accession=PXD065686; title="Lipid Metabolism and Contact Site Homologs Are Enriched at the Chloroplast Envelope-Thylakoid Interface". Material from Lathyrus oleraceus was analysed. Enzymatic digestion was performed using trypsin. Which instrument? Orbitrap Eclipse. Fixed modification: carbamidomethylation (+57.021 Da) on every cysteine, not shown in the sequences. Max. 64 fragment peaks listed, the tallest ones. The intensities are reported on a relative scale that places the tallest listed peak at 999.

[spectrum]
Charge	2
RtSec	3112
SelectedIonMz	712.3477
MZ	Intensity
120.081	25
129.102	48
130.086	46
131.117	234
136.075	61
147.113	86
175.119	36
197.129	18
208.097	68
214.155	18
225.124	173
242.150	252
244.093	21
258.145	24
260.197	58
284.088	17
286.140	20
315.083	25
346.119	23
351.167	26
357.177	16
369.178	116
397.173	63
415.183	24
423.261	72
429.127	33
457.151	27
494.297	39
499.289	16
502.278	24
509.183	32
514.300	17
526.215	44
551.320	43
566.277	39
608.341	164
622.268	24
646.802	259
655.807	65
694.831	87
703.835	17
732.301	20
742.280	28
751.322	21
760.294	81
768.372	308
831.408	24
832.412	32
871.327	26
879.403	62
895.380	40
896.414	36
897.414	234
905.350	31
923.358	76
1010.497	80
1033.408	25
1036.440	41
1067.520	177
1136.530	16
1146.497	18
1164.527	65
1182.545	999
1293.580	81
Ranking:
1) LQN[Deamidated]GLECGGAYIK | 99%
Mods: deamidation on N3
Calculated mass: 1422.6813 Da
Share of listed intensity explained: 72%
Backbone bonds with an ion: 12 of 12
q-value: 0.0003
Order not shown by the fragments: none
Fragment annotation:
1182.545: y11
768.372: y7
646.802: y12-H2O^2
242.150: b2
897.414: y8
1067.520: y10
225.124: b2-NH3
608.341: y6
147.113: y1
1293.580: y12-NH3
1010.497: y9
423.261: y3
655.807: y12^2
1164.527: y11-H2O
397.173: b4-NH3
879.403: y8-H2O
136.075: immonium Y
260.197: y2
129.102: y1-H2O
130.086: y1-NH3
551.320: y5
494.297: y4
415.183: internal N[Deamidated]GLE
346.119: internal CGGA
244.093: internal QN[Deamidated]
286.140: internal N[Deamidated]GL
1146.497: b11-H2O
214.155: a2
703.835: p-NH3^2
357.177: b3